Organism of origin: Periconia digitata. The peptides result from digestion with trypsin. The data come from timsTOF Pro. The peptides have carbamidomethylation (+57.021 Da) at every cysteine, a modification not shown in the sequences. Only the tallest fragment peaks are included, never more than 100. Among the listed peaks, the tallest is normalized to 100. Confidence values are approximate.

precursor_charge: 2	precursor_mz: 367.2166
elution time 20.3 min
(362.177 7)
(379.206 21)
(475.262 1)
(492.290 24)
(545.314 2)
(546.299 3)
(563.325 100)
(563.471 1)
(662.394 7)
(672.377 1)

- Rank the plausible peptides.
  {"AVAIFGR": 0.99}

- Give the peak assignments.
  563.325 [y5], 492.290 [y4], 379.206 [y3], 662.394 [y6], 362.177 [y3-NH3], 546.299 [y5-NH3], 475.262 [y4-NH3]

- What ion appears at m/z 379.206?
  It is y3 at m/z 379.206: the last 3 residues (FGR), charge 1+.

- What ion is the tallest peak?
  m/z 563.325 is y5: the last 5 residues (AIFGR), charge 1+.

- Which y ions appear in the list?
  y3, y4, y5 and y6.